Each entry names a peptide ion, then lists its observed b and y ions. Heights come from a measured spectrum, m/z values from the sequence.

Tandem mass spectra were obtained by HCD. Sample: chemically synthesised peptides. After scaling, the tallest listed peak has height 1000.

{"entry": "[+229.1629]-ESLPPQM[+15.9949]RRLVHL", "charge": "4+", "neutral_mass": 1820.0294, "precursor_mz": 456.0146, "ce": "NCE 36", "msms": [[132.102, 90, "y1"], [269.161, 70, "y2"], [359.213, 250, "b1"], [368.229, 20, "y3"], [421.577, 30, "y10+++"], [446.245, 1000, "b2"], [447.582, 40, "b9+++"], [485.276, 30, "b10+++"], [518.299, 60, "b11+++"], [534.808, 70, "y8++"], [559.329, 470, "b3"], [563.986, 80, "b12+++"], [583.335, 210, "y9++"], [631.861, 220, "y10++"], [656.382, 20, "b4"], [731.919, 10, "y12++"], [776.945, 10, "b11++"]]}

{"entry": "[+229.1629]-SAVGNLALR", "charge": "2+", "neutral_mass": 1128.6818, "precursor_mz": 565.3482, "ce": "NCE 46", "msms": [[175.119, 770, "y1"], [288.203, 70, "y2"], [317.202, 240, "b1"], [359.240, 70, "y3"], [388.239, 400, "b2"], [472.324, 50, "y4"], [487.308, 300, "b3"], [544.329, 410, "b4"], [586.367, 30, "y5"], [643.389, 80, "y6"], [658.372, 1000, "b5"], [742.457, 50, "y7"], [771.456, 170, "b6"], [813.494, 60, "y8"], [842.493, 60, "b7"]]}

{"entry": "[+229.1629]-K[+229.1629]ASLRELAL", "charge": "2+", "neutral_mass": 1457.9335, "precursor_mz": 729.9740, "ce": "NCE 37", "msms": [[132.102, 65, "y1"], [203.139, 130, "y2"], [429.794, 87, "b4++"], [507.845, 717, "b5++"], [572.366, 804, "b6++"], [587.428, 413, "b1"], [601.367, 152, "y5"], [628.908, 804, "b7++"], [658.465, 130, "b2"], [664.427, 1000, "b8++"], [714.451, 130, "y6"], [745.497, 109, "b3"], [801.483, 174, "y7"], [858.581, 130, "b4"], [872.520, 413, "y8"]]}

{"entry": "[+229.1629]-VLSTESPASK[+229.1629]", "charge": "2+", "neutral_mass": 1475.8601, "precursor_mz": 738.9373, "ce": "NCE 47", "msms": [[329.239, 1000, "b1"], [376.276, 340, "y1"], [442.323, 370, "b2"], [463.308, 300, "y2"], [529.355, 270, "b3"], [534.345, 60, "y3"], [630.402, 120, "b4"], [631.398, 440, "y4"], [718.430, 130, "y5"], [759.445, 200, "b5"], [846.477, 90, "b6"], [847.472, 60, "y6"], [943.530, 20, "b7"], [1035.552, 30, "y8"]]}

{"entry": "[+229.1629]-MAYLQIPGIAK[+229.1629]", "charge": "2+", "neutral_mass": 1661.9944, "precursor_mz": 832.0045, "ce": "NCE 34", "msms": [[361.211, 160, "b1"], [376.276, 190, "y1"], [432.248, 170, "b2"], [447.313, 160, "y2"], [595.311, 240, "b3"], [617.418, 50, "y4"], [708.395, 210, "b4"], [714.471, 1000, "y5"], [827.555, 160, "y6"], [836.454, 550, "b5"], [949.538, 390, "b6"], [955.614, 80, "y7"], [1068.698, 70, "y8"], [1231.761, 30, "y9"], [1302.798, 40, "y10"]]}

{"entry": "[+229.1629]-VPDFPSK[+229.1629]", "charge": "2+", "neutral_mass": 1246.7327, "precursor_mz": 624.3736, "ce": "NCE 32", "msms": [[329.239, 870, "b1"], [354.218, 20, "y4++"], [376.276, 50, "y1"], [460.258, 50, "y6++"], [463.308, 20, "y2"], [541.318, 350, "b3"], [560.361, 300, "y3"], [688.387, 70, "b4"], [707.429, 500, "y4"], [822.456, 40, "y5"], [919.509, 1000, "y6"]]}

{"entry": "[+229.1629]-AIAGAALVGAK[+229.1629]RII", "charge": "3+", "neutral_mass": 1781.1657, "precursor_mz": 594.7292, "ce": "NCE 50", "msms": [[301.207, 1000, "b1"], [401.287, 55, "y3"], [414.291, 382, "b2"], [415.295, 73, "y5++"], [485.328, 218, "b3"], [493.340, 18, "y7++"], [542.350, 473, "b4"], [613.387, 600, "b5"], [684.424, 455, "b6"], [684.948, 36, "y12++"], [769.501, 18, "b12++"], [797.508, 91, "b7"], [886.604, 73, "y6"], [896.577, 18, "b8"], [985.672, 73, "y7"], [1098.756, 18, "y8"], [1169.793, 18, "y9"], [1297.852, 18, "y11"]]}